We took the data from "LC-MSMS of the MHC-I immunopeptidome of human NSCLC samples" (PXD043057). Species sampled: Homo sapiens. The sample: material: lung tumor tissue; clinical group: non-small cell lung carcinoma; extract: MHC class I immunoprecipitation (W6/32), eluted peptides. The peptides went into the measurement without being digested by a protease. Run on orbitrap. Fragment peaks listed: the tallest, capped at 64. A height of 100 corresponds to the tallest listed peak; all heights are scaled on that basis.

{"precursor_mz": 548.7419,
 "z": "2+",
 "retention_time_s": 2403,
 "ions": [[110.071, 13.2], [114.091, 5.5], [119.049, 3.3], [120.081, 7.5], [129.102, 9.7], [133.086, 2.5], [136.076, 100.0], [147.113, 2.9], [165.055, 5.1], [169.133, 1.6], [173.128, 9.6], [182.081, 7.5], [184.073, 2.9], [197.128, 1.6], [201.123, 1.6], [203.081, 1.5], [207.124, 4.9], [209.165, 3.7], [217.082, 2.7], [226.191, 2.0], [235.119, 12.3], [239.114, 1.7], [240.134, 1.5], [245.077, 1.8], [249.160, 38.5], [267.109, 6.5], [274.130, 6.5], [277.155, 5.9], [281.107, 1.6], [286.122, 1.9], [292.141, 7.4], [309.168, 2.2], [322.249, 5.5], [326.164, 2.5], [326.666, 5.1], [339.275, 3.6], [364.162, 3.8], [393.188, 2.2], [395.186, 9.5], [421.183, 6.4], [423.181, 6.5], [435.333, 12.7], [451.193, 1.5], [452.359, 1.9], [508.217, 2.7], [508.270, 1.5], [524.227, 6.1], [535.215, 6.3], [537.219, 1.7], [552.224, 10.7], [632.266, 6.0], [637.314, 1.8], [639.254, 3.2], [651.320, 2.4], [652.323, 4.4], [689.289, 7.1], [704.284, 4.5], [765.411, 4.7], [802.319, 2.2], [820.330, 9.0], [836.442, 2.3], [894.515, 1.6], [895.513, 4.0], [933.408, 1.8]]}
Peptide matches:
1. YLMGPHESY	0.99
Modified residues: none
Chemical formula: C50H69N11O15S
Mass error: -0.3 ppm
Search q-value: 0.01
Protein's organism: Homo sapiens
Annotation: 110.07 Imm-H | 136.08 Imm-Y | 182.08 y1+ | 207.12 internal-PH-CO | 217.08 internal-ES | 235.12 internal-PH | 239.11 internal-HE-CO | 249.16 a2+ | 267.11 internal-HE | 277.16 b2+ | 286.12 internal-MGP | 292.14 internal-GPH | 364.16 internal-PHE | 421.18 internal-GPHE | 423.18 internal-MGPH | 451.19 internal-PHES | 535.22 y4+ | 632.27 y5+ | 689.29 y6+ | 802.32 y7-H2O+ | 820.33 y7+ | 933.41 y8+